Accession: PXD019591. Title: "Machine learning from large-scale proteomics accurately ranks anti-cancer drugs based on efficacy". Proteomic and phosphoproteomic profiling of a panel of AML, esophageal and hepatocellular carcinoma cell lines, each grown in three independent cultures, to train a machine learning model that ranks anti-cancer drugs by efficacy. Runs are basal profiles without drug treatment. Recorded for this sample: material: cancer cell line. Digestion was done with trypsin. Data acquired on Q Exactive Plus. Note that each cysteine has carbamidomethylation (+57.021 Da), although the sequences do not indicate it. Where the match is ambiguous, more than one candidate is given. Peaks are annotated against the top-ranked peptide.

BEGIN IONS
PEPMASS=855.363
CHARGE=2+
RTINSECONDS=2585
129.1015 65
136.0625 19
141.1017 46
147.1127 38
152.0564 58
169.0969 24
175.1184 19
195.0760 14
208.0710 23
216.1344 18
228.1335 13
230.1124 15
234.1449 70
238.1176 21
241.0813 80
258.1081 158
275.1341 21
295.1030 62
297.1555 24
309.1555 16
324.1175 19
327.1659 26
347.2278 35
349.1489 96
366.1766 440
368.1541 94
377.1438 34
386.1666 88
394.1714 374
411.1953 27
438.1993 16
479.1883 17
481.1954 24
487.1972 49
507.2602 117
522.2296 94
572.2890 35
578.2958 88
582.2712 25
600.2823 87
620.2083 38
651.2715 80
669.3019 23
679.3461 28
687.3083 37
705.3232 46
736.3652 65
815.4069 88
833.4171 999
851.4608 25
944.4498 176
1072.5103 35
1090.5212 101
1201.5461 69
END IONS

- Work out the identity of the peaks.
  y1 147.1127
y2 234.1449
y3 347.2278
y4 507.2602
y5 578.2958
y6 679.3461
y7 736.3652
y8 833.4171
y10 1090.5212
b5 620.2083
y1-18 129.1015
y2-18 216.1344
y8-18 815.4069
y9-17 944.4498
y10-18 1072.5103
y11-17 1201.5461
b2-18 208.0710
b3-98 295.1030
b4-98 394.1714
b5-98 522.2296
b6-98 651.2715
internal VQ 228.1335
internal GTA 230.1124
internal QE 258.1081
internal PGTA 327.1659
internal QEQ-18 368.1541
internal QEQ 386.1666
internal PGTAC 487.1972
internal PGTACL 600.2823

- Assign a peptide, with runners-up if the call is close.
  [-17.0265]-QNS[+79.9663]VQEQPGTACLSK [0.99]

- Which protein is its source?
  Anillin (ANLN, Q9NQW6), residues 223 to 237.